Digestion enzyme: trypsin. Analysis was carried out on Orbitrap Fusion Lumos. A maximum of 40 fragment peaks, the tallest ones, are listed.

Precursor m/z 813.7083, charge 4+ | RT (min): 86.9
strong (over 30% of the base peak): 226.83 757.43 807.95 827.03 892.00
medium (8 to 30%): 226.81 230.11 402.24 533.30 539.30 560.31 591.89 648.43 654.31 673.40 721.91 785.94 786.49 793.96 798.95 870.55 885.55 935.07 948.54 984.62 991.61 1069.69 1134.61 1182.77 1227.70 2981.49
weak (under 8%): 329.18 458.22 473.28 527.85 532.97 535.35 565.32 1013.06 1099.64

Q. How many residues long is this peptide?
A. Its length is 27 residues.

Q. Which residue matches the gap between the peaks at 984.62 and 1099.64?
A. The separation is 115.02, consistent with aspartate (D) at residue mass 115.03.

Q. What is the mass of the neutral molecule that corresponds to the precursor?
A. Applying (m/z − 1.00728) × 4 yields 3250.804 Da.

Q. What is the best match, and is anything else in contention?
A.
1. (+304.21)-IK(+304.21)GFSGEDATPALEGADVVLISAGVAR | 0.99

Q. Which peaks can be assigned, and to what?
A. [(329.18, "internal-ISAG"), (402.24, "y4+"), (473.28, "y5+"), (527.85, "b4++"), (560.31, "y6+"), (673.40, "y7+"), (721.91, "b8++"), (757.43, "b9++"), (786.49, "y8+"), (798.95, "b10-H2O++"), (807.95, "b10++"), (885.55, "y9+"), (892.00, "b12++"), (948.54, "b13++"), (984.62, "y10+"), (1013.06, "b14++"), (1099.64, "y11+"), (1134.61, "b17++"), (1227.70, "y13+")]

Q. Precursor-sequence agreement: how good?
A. The theoretical value, m/z 813.7087, yields a relative error of -0.5 ppm.